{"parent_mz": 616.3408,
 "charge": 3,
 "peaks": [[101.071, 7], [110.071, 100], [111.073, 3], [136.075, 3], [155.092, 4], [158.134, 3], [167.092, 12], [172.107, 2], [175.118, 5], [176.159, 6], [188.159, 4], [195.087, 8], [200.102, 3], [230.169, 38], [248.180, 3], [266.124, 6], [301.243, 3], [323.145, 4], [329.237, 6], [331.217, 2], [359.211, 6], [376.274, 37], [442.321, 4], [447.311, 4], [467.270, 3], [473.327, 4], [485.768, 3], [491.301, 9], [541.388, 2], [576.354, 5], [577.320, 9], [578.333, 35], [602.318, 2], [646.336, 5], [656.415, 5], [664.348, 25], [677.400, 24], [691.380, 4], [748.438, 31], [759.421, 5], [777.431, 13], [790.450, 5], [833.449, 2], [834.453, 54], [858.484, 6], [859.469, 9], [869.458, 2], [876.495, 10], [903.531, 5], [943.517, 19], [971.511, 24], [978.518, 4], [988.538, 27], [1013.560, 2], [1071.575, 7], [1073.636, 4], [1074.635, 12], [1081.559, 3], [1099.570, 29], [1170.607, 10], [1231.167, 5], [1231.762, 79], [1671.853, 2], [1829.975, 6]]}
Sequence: [TMT6plex]-EAFSIGHQAVSDK[TMT6plex] (very high, 99%)
Modifications: a TMT 6/10/11-plex tag on the N-terminus and a TMT 6/10/11-plex tag on K13
Formula: C76[13C]8H133N19[15N]2O25
Calculated monoisotopic mass: 1845.9991 Da
Precursor error: +0.8 ppm
Matched intensity: 71%
Cleavages seen: 11 of 12
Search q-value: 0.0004
Precursor neutral mass: 1846.001 Da
Labelled peaks: 376.274 = y1 | 491.301 = y2 | 578.333 = y3 | 677.400 = y4 | 748.438 = y5 | 876.495 = y6 | 1013.560 = y7 | 359.211 = b1 | 577.320 = b3 | 664.348 = b4 | 777.431 = b5 | 834.453 = b6 | 971.511 = b7 | 1099.570 = b8 | 1170.607 = b9 | 858.484 = y6-H2O | 859.469 = y6-NH3 | 646.336 = b4-H2O | 759.421 = b5-H2O | 1081.559 = b8-H2O | 331.217 = a1 | 943.517 = a7 | 1071.575 = a8 | 167.092 = internal GH-CO | 172.107 = internal QA-CO | 195.087 = internal GH | 200.102 = internal QA | 266.124 = internal HQ | 323.145 = internal GHQ | 101.071 = immonium Q | 110.071 = immonium H | 230.169 = cleaved tag | 111.073 = immonium H isotope

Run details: Taxon: Nematostella vectensis. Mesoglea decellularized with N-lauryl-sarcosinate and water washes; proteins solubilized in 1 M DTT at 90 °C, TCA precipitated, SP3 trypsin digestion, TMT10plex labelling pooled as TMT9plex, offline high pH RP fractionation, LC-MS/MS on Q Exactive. The sample: material: decellularized mesoglea (extracellular matrix). Enzymatic digestion was performed using trypsin. Run on Q Exactive.